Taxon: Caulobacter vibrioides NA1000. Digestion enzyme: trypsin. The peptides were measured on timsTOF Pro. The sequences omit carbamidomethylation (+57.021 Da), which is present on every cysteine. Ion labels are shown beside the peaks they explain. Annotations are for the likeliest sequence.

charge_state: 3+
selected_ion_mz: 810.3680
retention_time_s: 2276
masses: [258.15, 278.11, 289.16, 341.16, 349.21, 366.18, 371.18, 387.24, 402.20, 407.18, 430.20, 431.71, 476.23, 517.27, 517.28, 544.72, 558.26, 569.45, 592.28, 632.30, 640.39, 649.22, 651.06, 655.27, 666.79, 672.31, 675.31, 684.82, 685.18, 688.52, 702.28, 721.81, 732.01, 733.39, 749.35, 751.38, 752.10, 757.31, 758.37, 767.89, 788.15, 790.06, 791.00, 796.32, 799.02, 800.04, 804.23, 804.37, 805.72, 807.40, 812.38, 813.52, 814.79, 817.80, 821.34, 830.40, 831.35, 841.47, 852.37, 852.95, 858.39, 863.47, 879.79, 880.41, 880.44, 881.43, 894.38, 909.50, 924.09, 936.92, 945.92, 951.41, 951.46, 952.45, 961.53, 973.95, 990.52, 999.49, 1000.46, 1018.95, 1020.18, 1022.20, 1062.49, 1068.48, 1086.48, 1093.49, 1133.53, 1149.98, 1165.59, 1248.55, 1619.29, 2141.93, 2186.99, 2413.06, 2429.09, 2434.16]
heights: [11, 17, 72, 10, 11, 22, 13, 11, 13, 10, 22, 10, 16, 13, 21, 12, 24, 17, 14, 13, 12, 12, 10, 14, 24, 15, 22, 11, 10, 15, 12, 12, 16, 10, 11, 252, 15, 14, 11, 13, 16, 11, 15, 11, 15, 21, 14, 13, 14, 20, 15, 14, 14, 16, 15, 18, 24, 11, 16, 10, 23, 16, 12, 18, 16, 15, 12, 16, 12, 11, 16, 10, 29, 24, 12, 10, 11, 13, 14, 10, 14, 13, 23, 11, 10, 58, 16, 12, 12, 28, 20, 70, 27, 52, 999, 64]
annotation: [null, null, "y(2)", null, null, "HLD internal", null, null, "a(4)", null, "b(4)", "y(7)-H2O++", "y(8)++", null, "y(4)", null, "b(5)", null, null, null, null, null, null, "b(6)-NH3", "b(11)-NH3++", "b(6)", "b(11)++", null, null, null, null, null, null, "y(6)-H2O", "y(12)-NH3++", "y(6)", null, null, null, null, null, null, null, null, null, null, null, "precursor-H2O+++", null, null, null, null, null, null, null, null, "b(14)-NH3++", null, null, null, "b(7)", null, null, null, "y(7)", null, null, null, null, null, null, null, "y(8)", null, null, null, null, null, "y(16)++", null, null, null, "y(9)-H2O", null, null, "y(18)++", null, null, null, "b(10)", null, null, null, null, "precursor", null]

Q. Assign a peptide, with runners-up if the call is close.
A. DKGEQNWGFWTEAEPHLDNR [99%]

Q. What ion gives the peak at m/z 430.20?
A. Identity of m/z 430.20: b(4) - the first 4 residues (DKGE), charge 1+.

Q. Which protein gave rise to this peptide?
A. Choline dehydrogenase (CCNA_02725, A0A0H3CBD0), residues 58 to 77.